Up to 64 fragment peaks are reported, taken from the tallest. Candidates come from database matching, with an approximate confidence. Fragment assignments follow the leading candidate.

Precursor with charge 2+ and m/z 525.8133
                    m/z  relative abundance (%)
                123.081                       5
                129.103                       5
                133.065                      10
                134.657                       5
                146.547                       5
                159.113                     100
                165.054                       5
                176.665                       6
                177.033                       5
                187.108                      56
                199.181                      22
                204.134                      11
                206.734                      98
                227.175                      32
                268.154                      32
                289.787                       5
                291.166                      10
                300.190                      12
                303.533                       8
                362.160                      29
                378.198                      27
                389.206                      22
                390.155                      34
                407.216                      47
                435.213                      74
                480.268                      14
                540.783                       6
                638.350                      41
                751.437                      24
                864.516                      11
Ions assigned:
| m/z | ion |
|---|---|
| 204.13 | y2+ +GK |
| 291.17 | y3+ +S |
| 378.20 | y4+ +S |
| 638.35 | y6+ +LF |
| 751.44 | y7+ +L |
| 864.52 | y8+ +I |
| 187.11 | b2+ +SV |
| 300.19 | b3+ +I |
| 129.10 | y1-H2O+ |
| 159.11 | a2+ |
Hits:
#1 SVILLFSSGK, 99%
Mass error: -0.0 ppm
Backbone bonds with an ion: 6 of 9
From protein: TATA-box-binding protein (tbp, P62000)
Residues: 146-155
Taxon: Pyrococcus furiosus

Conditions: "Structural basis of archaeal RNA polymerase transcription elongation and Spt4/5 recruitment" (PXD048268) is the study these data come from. The sample under study is from Pyrococcus furiosus. Experimental condition: strain: HisOnly; material: His-tag affinity eluate from cell lysate; genotype: plasmid expressing 6xHis-tag only; treatment: pulldown bait: His-tag only (control); time: 12 hours growth; medium: half-strength SME with yeast extract, peptone, pyruvate; setting: 95 °C, anaerobic. Cleavage enzyme: trypsin. Source instrument: Q Exactive HF.